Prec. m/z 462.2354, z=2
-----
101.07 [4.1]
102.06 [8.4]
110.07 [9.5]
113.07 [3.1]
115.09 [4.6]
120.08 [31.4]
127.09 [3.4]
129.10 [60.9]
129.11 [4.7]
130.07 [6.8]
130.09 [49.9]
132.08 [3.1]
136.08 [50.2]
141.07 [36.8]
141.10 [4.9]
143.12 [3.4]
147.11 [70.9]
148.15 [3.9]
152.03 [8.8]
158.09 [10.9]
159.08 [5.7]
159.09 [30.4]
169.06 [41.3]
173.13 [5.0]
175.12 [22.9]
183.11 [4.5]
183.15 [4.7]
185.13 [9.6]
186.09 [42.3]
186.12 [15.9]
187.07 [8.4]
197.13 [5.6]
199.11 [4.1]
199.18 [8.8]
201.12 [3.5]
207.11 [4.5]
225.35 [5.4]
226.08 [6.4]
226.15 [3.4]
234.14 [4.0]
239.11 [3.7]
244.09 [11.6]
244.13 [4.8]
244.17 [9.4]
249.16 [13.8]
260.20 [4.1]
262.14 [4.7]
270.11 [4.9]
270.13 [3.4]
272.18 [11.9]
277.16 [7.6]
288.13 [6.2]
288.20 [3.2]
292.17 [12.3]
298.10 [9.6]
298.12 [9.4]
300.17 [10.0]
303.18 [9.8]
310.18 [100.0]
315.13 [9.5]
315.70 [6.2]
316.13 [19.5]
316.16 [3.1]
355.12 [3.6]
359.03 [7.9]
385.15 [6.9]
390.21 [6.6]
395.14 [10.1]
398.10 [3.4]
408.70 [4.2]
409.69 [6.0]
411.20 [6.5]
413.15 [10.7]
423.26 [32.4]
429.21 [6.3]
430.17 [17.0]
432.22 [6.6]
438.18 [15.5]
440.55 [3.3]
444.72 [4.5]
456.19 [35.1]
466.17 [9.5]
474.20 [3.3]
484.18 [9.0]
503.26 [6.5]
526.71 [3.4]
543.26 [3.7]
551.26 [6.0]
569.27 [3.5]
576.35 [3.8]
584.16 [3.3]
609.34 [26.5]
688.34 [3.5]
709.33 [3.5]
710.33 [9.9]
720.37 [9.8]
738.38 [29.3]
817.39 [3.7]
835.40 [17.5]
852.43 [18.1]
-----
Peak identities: 102.06 -> immonium E; 129.10 -> y_1-H2O+; 130.09 -> y_1-NH3+; 136.08 -> immonium Y; 147.11 -> y_1+; 158.09 -> a_2+; 159.09 -> immonium W; 169.06 -> b_2-NH3+; 186.09 -> b_2+; 226.08 -> int NE-H2O; 244.09 -> int NE; 249.16 -> int IY-CO; 272.18 -> int WI-CO; 277.16 -> int IY; 288.13 -> int EW-CO; 292.17 -> y_2-H2O+; 298.10 -> b_3-NH3+; 298.12 -> int EW-H2O; 300.17 -> int WI; 310.18 -> y_2+; 315.13 -> b_3+; 316.13 -> int EW; 411.20 -> int EWI-H2O; 423.26 -> y_3+; 429.21 -> int EWI; 430.17 -> int NEW; 484.18 -> b_4-NH3+; 543.26 -> int NEWI; 609.34 -> y_4+; 720.37 -> y_5-H2O+; 738.38 -> y_5+; 835.40 -> y_6-NH3+; 852.43 -> y_6+
Call: ANEWIYK (high, 99%)
Modifications: none
Monoisotopic mass: 922.4549 Da
Precursor error: +1.5 ppm
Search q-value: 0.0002
Order taken from the database: none

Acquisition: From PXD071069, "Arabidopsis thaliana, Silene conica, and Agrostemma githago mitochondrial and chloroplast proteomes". Experimental condition: organism: Arabidopsis thaliana; strain: Col-0; material: purified chloroplasts from rosette leaves; time: about 9 weeks after sowing; medium: potting mix, short day (10 h light); extract: PreOmics iST lysis, S-trap tryptic digest. Digestion enzyme: trypsin. Tandem mass spectra were obtained on Q Exactive HF by means of HCD fragmentation.